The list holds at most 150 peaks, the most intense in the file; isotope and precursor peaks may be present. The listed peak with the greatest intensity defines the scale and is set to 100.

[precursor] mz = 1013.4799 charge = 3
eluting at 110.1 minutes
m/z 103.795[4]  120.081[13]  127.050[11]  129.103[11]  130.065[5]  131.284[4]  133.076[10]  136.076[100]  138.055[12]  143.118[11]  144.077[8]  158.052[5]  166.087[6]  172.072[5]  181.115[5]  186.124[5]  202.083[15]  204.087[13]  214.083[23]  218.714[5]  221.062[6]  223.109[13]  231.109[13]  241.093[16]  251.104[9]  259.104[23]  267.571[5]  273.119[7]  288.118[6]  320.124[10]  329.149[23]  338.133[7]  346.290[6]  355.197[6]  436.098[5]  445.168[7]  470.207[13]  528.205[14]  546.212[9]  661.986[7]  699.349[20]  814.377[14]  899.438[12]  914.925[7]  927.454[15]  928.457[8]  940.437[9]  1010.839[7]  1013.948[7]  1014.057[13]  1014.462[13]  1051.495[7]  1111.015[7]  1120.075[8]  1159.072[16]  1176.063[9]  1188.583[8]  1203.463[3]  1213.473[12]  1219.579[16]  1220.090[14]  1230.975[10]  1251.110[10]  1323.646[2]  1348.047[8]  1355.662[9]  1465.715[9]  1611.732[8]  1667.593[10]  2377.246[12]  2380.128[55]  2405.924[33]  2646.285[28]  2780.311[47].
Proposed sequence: [Carbamidomethyl]-NSADTISSYFVGKM[Oxidation]YFNLIDTKC[Carbamidomethyl]YK [less likely]
Marked peaks: immonium F = 120.081, y1-H2O = 129.103, immonium Y = 136.076, a1 = 144.077, b1 = 172.072, int(GK) = 186.124, int(SY-CO) = 223.109, a2 = 231.109, b2-H2O = 241.093, int(SY) = 251.104, b2 = 259.104, int(ADT) = 288.118, int(SSY-H2O) = 320.124, int(SSY) = 338.133, b4 = 445.168, y3 = 470.207, b5-H2O = 528.205, b5 = 546.212, y5 = 699.349, y6 = 814.377, y7 = 927.454, y7 isotope = 928.457, y12 = 1611.732, y19 = 2380.128, y23 = 2780.311

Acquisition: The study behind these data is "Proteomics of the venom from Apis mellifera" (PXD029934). Source species: Apis mellifera. The sample: material: crude venom. Peptides were produced with trypsin as the protease. The mass spectrometer used for acquisition was Q Exactive HF-X.